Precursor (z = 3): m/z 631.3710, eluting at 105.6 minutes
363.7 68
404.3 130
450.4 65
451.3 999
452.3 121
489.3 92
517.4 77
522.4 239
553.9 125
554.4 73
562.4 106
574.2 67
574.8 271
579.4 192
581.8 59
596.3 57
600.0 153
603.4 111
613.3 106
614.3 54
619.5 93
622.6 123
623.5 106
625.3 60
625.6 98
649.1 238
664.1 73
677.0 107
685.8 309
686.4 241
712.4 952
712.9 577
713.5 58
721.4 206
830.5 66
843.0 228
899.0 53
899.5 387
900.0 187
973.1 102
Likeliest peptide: [TMTpro]-IIADIFEYTAK[TMTpro] (0.90)
Elemental formula: C77[13C]14H144N14[15N]4O24 | Calculated mass: 1891.0952 Da | Mass error: -2.1 ppm | Intensity explained: 47% | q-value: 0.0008 | Organism: Homo sapiens | Neutral mass: 1891.091 Da | Order not shown by the fragments: I1-I5, Y8-T9
Peak labels:
y1 451.3
y1 isotope 452.3
b6²⁺ 489.3
y2 522.4
b7²⁺ 553.9
y7-H2O²⁺ 579.4
p-H2O³⁺ 625.6
b9-H2O²⁺ 677.0
b9²⁺ 685.8
b10-H2O²⁺ 712.4
b10²⁺ 721.4
b5 830.5

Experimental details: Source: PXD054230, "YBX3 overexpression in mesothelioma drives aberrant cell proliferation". Source species: Homo sapiens. Sample details: material: cultured cells; mixed conditions: mesothelioma patient-derived cell lines 7T, 8T, 13T and healthy primary control cells. Protease for the digest: trypsin. Note that the data were acquired on Orbitrap Fusion Lumos with CID fragmentation. Fragment masses are of low resolution, good to about 0.5 m/z.